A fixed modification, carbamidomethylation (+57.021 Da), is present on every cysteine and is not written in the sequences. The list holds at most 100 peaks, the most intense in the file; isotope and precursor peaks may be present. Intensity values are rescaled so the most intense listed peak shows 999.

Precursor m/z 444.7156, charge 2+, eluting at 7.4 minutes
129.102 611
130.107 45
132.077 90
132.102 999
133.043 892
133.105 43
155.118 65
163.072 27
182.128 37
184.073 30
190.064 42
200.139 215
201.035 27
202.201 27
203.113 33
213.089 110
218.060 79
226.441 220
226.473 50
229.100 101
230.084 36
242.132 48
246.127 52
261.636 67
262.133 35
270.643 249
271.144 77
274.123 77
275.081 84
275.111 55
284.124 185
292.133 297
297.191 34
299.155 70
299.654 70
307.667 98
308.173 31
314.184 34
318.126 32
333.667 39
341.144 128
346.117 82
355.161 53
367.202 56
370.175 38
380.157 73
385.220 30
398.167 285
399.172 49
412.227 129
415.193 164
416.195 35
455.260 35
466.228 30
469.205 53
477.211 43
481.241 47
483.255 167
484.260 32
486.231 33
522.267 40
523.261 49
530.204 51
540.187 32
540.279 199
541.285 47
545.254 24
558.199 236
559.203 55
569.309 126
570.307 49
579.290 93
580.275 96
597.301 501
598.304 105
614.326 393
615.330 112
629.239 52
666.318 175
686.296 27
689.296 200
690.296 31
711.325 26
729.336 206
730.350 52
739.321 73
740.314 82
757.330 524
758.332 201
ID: KAPDAGGCL
Estimated confidence: very high, 99%
Theoretical neutral mass: 887.4171 Da | Precursor mass error: -0.5 ppm | Bond coverage: 7 of 8 | From protein: Fibrinogen beta chain (FGB, P02675) | Protein's organism: Homo sapiens | Precursor neutral mass: 887.417 Da | Specificity: one end was not made by the enzyme | Stretches of unproven order: K1-A2
Labelled peaks: 132.10: y1 | 133.04: immonium C(cam) | 133.11: y1 iso1 | 182.13: b2-H2O | 190.06: int(GC-CO) | 200.14: b2 | 213.09: int(PD) | 218.06: int(GC) | 242.13: b5^2+ | 261.64: b6-H2O^2+ | 262.13: b6-NH3^2+ | 270.64: b6^2+ | 271.14: b6^2+ iso1 | 274.12: y2-H2O | 275.08: int(GGC) | 284.12: int(APD) | 292.13: y2 | 297.19: b3 | 299.16: b7^2+ | 341.14: int(PDAG) | 346.12: int(AGGC) | 355.16: int(APDA) | 398.17: int(PDAGG) | 399.17: int(PDAGG) iso1 | 455.26: a5 | 466.23: b5-NH3 | 477.21: y5 | 483.26: b5 | 484.26: b5 iso1 | 522.27: b6-H2O | 540.28: b6 | 541.29: b6 iso1 | 558.20: int(PDAGGC) | 559.20: int(PDAGGC) iso1 | 569.31: a7 | 570.31: a7 iso1 | 579.29: b7-H2O | 580.28: b7-NH3 | 597.30: b7 | 598.30: b7 iso1 | 689.30: y7 | 690.30: y7 iso1 | 729.34: a8 | 739.32: b8-H2O | 757.33: b8 | 758.33: b8 iso1

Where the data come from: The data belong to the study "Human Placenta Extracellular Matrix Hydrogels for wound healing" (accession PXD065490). Sample organism: Homo sapiens. Protein digestion was performed with trypsin. Acquisition instrument: Orbitrap Exploris 480.